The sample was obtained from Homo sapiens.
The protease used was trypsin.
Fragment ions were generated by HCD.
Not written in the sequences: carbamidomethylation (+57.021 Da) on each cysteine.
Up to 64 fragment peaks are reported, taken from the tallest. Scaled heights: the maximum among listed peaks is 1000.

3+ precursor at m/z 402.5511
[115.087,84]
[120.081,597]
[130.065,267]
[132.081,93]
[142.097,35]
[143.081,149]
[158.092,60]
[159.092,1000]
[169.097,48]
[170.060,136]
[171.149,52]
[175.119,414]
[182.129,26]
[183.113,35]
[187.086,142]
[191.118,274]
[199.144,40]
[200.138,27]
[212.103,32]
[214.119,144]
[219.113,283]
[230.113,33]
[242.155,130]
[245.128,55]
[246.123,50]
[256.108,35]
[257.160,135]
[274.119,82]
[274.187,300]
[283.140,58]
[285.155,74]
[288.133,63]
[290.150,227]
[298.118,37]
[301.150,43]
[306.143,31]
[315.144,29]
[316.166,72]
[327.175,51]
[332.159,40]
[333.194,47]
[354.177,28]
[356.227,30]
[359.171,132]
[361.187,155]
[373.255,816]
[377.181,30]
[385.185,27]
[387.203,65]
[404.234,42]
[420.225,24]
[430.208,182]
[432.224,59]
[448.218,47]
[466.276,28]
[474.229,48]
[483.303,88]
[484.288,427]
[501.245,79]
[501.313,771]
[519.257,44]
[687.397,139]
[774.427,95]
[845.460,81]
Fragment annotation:
mz,ion
175.119,y(1) +R
274.187,y(2) +V
373.255,y(3) +V
501.313,y(4) +Q
687.397,y(5) +W
774.427,y(6) +S
845.460,y(7) +A
219.113,b(2) +FA
290.150,b(3) +A
361.187,b(4) +A
432.224,b(5) +A
519.257,b(6) +S
158.092,y(1)-17
257.160,y(2)-17
356.227,y(3)-17
483.303,y(4)-18
484.288,y(4)-17
501.245,b(6)-18
191.118,a(2)
333.194,a(4)
115.087,internal AA-28
143.081,internal AA
171.149,internal VV-28
199.144,internal VV
212.103,internal AAS-18
214.119,internal AAA
230.113,internal AAS
246.123,internal SW-28
256.108,internal SW-18
274.119,internal SW
285.155,internal AAAA
301.150,internal AAAS
315.144,internal WQ
120.081,imm. F
159.092,imm. W
Rank 1: FAAAASWQVVR 0.99
Modified residues: none
Protein match: TERF1-interacting nuclear factor 2 (TINF2, Q9BSI4)
Organism: Homo sapiens